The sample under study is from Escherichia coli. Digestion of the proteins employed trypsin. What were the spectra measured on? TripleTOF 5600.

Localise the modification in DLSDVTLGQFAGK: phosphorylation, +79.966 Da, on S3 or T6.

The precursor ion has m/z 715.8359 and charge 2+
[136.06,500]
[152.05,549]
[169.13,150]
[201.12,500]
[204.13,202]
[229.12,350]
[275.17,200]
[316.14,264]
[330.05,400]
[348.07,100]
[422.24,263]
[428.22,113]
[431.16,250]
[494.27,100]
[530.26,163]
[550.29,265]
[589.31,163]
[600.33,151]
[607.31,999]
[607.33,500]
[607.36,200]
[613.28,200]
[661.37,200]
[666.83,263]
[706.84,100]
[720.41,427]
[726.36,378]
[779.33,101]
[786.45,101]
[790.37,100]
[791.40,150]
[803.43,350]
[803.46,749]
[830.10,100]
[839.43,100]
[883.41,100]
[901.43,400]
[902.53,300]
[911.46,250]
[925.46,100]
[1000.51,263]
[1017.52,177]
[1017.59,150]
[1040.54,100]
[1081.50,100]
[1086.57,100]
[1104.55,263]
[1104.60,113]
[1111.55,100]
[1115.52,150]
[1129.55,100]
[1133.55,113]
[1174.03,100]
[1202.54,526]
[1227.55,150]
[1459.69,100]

T6 carries the modification: DLSDVT(ph)LGQFAGK. Localization to T6 is in line with b3 at 316.14, y8 at 901.43 and y10 at 1115.52; localization to S3 is not.

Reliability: high
Assigned peaks: 201.12: a2, 229.12: b2, 275.17: y3, 316.14: b3, 422.24: y4, 550.29: y5, 607.31: y6, 613.28: b6-H3PO4, 666.83: p-H3PO4(2+), 706.84: p-H2O(2+), 720.41: y7, 726.36: b7-H3PO4, 803.43: y8-H3PO4, 883.41: y8-H2O, 901.43: y8, 902.53: y9-H3PO4, 911.46: b9-H3PO4, 1017.52: y10-H3PO4, 1104.55: y11-H3PO4, 1115.52: y10, 1129.55: b11-H3PO4, 1202.54: y11